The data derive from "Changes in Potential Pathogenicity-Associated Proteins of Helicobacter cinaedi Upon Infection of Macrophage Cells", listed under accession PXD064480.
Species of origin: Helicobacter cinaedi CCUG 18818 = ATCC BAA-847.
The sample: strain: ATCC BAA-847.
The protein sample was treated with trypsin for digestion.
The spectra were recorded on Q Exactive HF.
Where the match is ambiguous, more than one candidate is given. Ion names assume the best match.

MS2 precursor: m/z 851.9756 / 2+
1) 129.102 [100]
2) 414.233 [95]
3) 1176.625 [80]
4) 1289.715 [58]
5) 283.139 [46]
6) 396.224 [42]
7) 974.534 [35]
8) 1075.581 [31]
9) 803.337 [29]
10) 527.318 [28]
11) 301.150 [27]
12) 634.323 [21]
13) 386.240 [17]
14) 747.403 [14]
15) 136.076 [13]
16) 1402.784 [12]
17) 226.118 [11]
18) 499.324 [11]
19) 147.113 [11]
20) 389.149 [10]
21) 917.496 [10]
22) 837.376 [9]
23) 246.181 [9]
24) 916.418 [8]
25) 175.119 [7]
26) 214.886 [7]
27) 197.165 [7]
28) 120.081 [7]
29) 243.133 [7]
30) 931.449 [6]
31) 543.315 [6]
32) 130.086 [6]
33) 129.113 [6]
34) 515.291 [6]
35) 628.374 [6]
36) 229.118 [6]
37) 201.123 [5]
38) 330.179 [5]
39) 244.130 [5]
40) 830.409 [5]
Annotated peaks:
147.11 y1 +K
246.18 y2 +V
634.32 y5 +C(cam)EV
747.40 y6 +I
974.53 y9 +GGL
1075.58 y10 +T
1176.63 y11 +T
1289.72 y12 +I
1402.78 y13 +I
301.15 b3 +GDK
414.23 b4 +I
527.32 b5 +I
628.37 b6 +T
129.10 y1-H2O
130.09 y1-NH3
283.14 b3-H2O
396.22 b4-H2O
386.24 a4
499.32 a5
201.12 internal EV-CO
229.12 internal EV
244.13 internal DK
389.15 internal C(cam)EV
Candidate: GDKIITTGGLIC(cam)EVVK (high)
Elemental formula: C74H131N19O24S | Error: +1.8 ppm | Share of listed intensity explained: 82% | Cleavages seen: 9 of 15 | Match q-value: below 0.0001 | Source protein: Sec translocon accessory complex subunit YajC (yajC, A0AAI8QGQ9) | Position in protein: 48-63 | Protein's organism: Helicobacter cinaedi | Order taken from the database: G1-K3, G8-L10, C12-V14